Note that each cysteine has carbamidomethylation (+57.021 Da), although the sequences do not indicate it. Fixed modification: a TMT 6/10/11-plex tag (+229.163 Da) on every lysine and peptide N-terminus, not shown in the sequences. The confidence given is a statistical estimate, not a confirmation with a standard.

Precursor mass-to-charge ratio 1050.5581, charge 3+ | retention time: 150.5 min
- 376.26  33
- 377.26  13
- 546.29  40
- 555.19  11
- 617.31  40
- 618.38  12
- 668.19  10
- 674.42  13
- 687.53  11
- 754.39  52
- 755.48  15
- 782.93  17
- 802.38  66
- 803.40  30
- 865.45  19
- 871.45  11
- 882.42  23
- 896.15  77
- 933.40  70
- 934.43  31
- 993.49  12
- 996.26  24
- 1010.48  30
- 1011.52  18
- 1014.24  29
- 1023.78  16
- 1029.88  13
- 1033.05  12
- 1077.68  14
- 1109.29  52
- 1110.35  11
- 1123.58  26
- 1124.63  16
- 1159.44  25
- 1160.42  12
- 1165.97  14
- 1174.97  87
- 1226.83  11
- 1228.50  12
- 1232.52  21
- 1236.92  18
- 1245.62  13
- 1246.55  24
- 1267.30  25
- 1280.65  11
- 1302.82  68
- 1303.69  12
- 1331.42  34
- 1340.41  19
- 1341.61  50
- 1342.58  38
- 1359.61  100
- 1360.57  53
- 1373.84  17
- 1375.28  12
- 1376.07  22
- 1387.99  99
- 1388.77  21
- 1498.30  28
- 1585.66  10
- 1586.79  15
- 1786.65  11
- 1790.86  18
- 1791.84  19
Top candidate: AVASEDMPESLPEAEQLLQQHAGIK
How sure: 99%
Modifications: only the fixed ones; Formula: C131[13C]8H227N33[15N]2O45S; Intensity explained: 82%; Bond coverage: 17 of 24; Protein match: Spectrin beta chain, erythrocytic (SPTB, P11277); Location: 1083-1107; Protein's organism: Homo sapiens; Order not fixed by the main ion series: A1-V2, S4-E5, P8-E9, P12-E13, A14-L17
Annotated peaks:
1359.61 b11
1387.99 b24++
1174.97 y19++
896.15 y14++
933.40 b7
1302.82 b22++
802.38 b6
1360.57 b11 isotope
754.39 y5
1109.29 y18++
1341.61 b11-H2O
546.29 y3
617.31 y4
1342.58 b11-H2O isotope
1331.42 b23++
376.26 y1
934.43 b7 isotope
1010.48 y7
803.40 b6 isotope
1014.24 b17++
1123.58 y8
1267.30 b21++
1159.44 b9
1246.55 b10
996.26 y16++
882.42 y6
1376.07 y23++
1232.52 y20++
865.45 y6-NH3
1340.41 y22++
1791.84 y14 isotope
1011.52 y7 isotope
1790.86 y14
782.93 y12++
1124.63 y8 isotope
755.48 y5 isotope
993.49 y7-NH3
1160.42 b9 isotope
1228.50 b10-H2O
618.38 y4 isotope
1585.66 b13

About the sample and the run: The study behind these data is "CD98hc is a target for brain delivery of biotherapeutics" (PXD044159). Sampled organism(s): Homo sapiens. Digested with trypsin. MS instrument: Orbitrap Fusion | fragmentation: CID. Low-resolution MS/MS; allow 0.5 m/z on fragment masses.